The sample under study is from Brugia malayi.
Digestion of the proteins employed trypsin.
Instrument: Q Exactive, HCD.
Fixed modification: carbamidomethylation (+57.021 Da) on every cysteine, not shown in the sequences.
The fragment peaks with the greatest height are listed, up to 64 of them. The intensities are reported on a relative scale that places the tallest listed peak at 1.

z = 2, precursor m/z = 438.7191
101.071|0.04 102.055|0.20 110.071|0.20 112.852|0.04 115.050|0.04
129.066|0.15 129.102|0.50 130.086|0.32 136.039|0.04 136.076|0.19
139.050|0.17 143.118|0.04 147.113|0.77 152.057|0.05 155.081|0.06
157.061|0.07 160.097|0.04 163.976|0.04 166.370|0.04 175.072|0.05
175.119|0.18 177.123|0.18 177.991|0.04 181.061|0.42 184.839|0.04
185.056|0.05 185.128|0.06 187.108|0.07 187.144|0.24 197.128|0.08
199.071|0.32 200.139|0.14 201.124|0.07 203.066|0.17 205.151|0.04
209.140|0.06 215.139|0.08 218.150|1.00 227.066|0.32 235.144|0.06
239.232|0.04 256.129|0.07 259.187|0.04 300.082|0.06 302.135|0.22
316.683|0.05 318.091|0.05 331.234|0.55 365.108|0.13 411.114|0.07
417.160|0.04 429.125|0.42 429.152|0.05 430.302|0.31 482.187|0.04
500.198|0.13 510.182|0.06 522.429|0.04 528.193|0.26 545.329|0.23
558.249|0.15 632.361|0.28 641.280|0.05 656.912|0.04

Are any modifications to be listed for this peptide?
No, there is none to report.

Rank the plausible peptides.
EDSDVIAK
Confidence: secure, 99%

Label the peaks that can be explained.
y1 at 147.11; y2 at 218.15; y3 at 331.23; y4 at 430.30; y5 at 545.33; y6 at 632.36; y6++ at 316.68; y1-H2O at 129.10; y1-NH3 at 130.09; y2-H2O at 200.14; y2-NH3 at 201.12; b2-H2O at 227.07; b4-H2O at 429.13; b5-H2O at 528.19; b6-H2O at 641.28; a1 at 102.06; internal DS-CO at 175.07; internal DS-H2O at 185.06; internal IA at 185.13; internal DS at 203.07; internal DSD-H2O at 300.08; internal SDV at 302.14; internal DSD at 318.09; internal DSDV at 417.16

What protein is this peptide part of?
Bm4907 (Bm4907, A0A0K0JGP2), residues 86 to 93.

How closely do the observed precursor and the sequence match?
Against the calculated m/z of 438.7191, the error is 0.0 ppm.

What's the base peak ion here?
It is y2 at m/z 218.150: the last 2 residues (AK), charge 1+.